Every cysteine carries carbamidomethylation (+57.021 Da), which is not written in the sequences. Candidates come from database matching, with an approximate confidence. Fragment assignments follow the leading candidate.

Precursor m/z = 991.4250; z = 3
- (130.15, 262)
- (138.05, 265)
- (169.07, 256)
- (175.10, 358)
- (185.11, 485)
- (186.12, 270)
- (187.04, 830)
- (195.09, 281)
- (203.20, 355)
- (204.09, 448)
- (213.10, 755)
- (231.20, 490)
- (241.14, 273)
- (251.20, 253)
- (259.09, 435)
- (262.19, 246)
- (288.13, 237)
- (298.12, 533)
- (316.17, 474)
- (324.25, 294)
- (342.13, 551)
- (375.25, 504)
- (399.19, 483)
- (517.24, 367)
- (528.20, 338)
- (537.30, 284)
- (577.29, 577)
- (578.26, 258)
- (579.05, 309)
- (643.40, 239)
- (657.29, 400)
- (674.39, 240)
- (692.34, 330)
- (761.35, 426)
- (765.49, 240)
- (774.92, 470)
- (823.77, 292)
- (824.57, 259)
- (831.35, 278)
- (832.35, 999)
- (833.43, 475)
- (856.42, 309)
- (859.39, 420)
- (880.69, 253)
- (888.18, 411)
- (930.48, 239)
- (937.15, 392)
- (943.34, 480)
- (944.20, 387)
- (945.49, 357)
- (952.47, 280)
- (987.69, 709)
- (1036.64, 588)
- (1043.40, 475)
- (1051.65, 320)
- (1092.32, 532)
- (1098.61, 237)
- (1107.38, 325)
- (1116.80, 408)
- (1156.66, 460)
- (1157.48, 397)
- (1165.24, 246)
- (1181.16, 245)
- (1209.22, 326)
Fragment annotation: [(175.10, "y_1 +R"), (262.19, "y_2 +S"), (375.25, "y_3 +L"), (577.29, "y_5 +SD"), (692.34, "y_6 +D"), (859.39, "y_7 +S[Phospho]"), (930.48, "y_8 +A"), (1043.40, "y_9 +L"), (231.20, "b_2 +ET"), (761.35, "y_7-H3PO4"), (832.35, "y_8-H3PO4"), (945.49, "y_9-H3PO4"), (1156.66, "y_11-H3PO4"), (823.77, "y_15-H3PO4++"), (880.69, "y_16-H3PO4++"), (1165.24, "y_21-H3PO4++"), (1098.61, "b_10-NH3"), (1092.32, "b_20-H3PO4++"), (203.20, "a_2"), (674.39, "y_6-H2O or b_12-H2O++"), (578.26, "y_5 isotope"), (833.43, "y_8-H3PO4 isotope")]
What it could be:
* ETEGEEQAQLLHVSS[Phospho]PNLAS[Phospho]DSDLSR (favoured)
* ETEGEEQAQLLHVS[Phospho]SPNLAS[Phospho]DSDLSR (outside chance)
* ETEGEEQAQLLHVSS[Phospho]PNLASDS[Phospho]DLSR (outside chance)
Same sequence; the site is what is uncertain.
Taxon: Homo sapiens
Precursor neutral mass: 2971.253 Da

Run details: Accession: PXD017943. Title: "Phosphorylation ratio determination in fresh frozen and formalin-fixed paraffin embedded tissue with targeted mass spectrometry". The sample was obtained from Homo sapiens. Sample details: material: fresh frozen brain tissue; clinical group: normal brain. Acquired on Orbitrap Fusion Lumos. Fragment tolerance: 0.5 m/z.